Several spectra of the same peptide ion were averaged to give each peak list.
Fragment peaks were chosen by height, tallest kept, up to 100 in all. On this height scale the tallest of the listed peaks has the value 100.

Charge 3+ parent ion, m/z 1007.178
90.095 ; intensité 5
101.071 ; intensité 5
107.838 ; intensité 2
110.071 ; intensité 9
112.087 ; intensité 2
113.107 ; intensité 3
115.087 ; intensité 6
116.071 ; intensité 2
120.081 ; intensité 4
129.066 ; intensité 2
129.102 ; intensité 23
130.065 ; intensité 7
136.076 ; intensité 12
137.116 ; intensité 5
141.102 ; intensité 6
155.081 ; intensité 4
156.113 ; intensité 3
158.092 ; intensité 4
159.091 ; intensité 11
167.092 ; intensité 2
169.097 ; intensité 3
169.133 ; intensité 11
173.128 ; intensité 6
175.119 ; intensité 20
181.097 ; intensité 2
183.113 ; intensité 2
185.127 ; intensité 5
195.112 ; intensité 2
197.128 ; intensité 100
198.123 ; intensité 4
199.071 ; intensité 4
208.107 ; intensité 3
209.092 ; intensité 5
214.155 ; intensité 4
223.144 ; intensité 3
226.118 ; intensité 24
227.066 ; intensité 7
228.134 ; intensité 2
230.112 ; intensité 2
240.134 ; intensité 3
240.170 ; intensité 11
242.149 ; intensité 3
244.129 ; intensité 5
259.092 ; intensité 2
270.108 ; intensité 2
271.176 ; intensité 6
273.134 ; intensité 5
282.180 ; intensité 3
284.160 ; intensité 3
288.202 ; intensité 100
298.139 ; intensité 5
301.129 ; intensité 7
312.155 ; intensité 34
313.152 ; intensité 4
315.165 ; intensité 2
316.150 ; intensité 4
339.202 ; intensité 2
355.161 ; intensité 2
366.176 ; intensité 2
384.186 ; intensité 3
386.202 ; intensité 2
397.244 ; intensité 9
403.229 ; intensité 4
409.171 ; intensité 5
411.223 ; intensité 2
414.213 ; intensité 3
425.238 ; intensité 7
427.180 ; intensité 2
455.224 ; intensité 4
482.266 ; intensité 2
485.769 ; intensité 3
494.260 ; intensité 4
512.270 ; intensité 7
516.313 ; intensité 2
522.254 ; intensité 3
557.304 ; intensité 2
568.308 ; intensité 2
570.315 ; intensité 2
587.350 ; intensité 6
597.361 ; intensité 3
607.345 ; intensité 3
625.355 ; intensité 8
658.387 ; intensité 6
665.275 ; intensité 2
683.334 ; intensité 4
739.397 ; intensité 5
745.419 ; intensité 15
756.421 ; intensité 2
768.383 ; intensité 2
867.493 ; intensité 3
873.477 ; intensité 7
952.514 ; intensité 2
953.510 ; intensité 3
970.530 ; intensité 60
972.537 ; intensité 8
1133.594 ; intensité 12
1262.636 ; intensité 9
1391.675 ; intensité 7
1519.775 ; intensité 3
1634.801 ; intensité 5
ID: LM(cam)DLSINKNWIDKEEYPQSAAIDLR
Estimated confidence: toss-up
Other contenders: LMDLSINK(cam)NWIDKEEYPQSAAIDLR [long shot]; (cam)-LMDLSINKNWIDKEEYPQSAAIDLR [long shot]; LMD(cam)LSINKNWIDKEEYPQSAAIDLR [long shot]
These differ only in where the modification sits.
Labelled peaks for the leading candidate:
y1 +R	175.119
y2 +L	288.202
y3 +D	403.229
y4 +I	516.313
y5 +A	587.350
y6 +A	658.387
y7 +S	745.419
y8 +Q	873.477
y9 +P	970.530
y9^2	485.769
y10 +Y	1133.594
y11 +E	1262.636
y12 +E	1391.675
y13 +K	1519.775
y14 +D	1634.801
y1-NH3	158.092
y2-NH3	271.176
y3-NH3	386.202
y9-H2O	952.514
y9-NH3	953.510
AI internal	185.127
PQ-CO internal	198.123
PQ internal	226.118
IN internal	228.134
SAA internal	230.112
DK internal	244.129
EE internal	259.092
NW-CO internal	273.134
DLS-H2O internal	298.139
NW internal	301.129
PQS internal	313.152
SIN internal	315.165
DLS internal	316.150
PQSA internal	384.186
NWI internal	414.213
PQSAA internal	455.224
PQSAAI internal	568.308
imm Q	101.071
imm R-NH3	112.087
imm Y	136.076
imm W	159.091

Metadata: Material from Escherichia coli was analysed. For these spectra the fragmentation method was HCD.